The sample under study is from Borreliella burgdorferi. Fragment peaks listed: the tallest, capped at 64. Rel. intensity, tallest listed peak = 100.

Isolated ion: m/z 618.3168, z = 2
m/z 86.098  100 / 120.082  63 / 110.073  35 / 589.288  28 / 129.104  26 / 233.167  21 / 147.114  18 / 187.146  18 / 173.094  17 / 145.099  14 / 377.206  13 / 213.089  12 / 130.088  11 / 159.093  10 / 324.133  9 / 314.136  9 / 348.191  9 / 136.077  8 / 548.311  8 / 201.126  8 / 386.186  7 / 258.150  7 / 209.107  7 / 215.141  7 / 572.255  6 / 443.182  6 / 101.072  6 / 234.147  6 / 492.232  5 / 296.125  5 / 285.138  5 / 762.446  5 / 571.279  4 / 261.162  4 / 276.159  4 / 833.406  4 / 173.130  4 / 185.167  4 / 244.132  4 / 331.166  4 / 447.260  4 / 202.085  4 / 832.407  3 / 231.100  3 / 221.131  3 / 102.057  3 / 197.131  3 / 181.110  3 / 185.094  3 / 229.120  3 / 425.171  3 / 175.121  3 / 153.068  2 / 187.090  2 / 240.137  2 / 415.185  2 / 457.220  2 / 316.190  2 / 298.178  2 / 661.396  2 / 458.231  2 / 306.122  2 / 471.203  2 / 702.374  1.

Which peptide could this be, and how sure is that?
* PN(+0.98)TLQSFVNSK, 0.99

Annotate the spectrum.
m/z 147.114: y1
m/z 234.147: y2
m/z 348.191: y3
m/z 447.260: y4
m/z 213.089: b2
m/z 314.136: b3
m/z 129.104: y1-H2O
m/z 130.088: y1-NH3
m/z 331.166: y3-NH3
m/z 296.125: b3-H2O
m/z 185.094: a2
m/z 187.146: internal TL-CO
m/z 197.131: internal TL-H2O
m/z 202.085: internal NS
m/z 215.141: internal TL
m/z 458.231: internal N(+0.98)TLQ
m/z 86.098: imm L/I
m/z 101.072: imm Q
m/z 120.082: imm F

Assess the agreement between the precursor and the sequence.
Referenced to the computed m/z of 618.3170, the error is -0.3 ppm.

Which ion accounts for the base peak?
You are looking at imm L/I at m/z 86.098, which corresponds to the immonium ion of leucine or isoleucine.

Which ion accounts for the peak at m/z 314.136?
It is b3 at m/z 314.136: the first 3 residues (PNT), charge 1+.